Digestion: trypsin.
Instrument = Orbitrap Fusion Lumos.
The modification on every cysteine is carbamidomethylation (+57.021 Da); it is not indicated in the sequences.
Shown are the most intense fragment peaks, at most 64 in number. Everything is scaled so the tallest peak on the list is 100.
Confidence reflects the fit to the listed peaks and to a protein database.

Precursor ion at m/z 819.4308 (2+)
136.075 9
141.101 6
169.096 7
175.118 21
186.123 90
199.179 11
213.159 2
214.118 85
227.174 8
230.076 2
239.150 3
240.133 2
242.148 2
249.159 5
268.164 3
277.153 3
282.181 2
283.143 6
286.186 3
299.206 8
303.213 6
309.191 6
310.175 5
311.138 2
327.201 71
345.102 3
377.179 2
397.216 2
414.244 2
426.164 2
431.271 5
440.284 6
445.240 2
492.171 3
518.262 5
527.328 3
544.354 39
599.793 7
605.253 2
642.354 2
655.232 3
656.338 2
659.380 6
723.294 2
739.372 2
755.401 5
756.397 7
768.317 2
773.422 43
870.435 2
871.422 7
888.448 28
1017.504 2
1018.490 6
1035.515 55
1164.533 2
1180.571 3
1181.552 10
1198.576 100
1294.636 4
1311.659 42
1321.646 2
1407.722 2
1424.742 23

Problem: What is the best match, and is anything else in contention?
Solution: {"NVLIYFDNDLQKR": "99%"}

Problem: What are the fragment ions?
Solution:
mz,ion
175.118,y1
303.213,y2
431.271,y3
544.354,y4
659.380,y5
773.422,y6
888.448,y7
1035.515,y8
518.262,y8^2
1198.576,y9
599.793,y9^2
1311.659,y10
656.338,y10^2
1424.742,y11
214.118,b2
327.201,b3
440.284,b4
286.186,y2-NH3
414.244,y3-NH3
527.328,y4-NH3
642.354,y5-NH3
756.397,y6-NH3
870.435,y7-H2O
871.422,y7-NH3
1017.504,y8-H2O
1018.490,y8-NH3
1180.571,y9-H2O
1181.552,y9-NH3
1294.636,y10-NH3
1407.722,y11-NH3
309.191,b3-H2O
310.175,b3-NH3
186.123,a2
299.206,a3
199.179,int(LI-CO)
213.159,int(VL)
227.174,int(LI)
230.076,int(DN)
242.148,int(LQ)
249.159,int(IY-CO)
277.153,int(IY)
283.143,int(YF-CO)
311.138,int(YF)
345.102,int(DND)
426.164,int(YFD)
492.171,int(FDND)
136.075,Imm-Y

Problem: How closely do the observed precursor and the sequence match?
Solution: The calculated value is m/z 819.4359, and the resulting error is -6.3 ppm.

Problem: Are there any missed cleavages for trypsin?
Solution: Missed after K12; count 1.

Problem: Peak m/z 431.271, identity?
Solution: The signal at m/z 431.271 is annotated y3: the last 3 residues (QKR), charge 1+.

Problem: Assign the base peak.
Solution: For m/z 1198.576, the assignment is y9: the last 9 residues (YFDNDLQKR), charge 1+.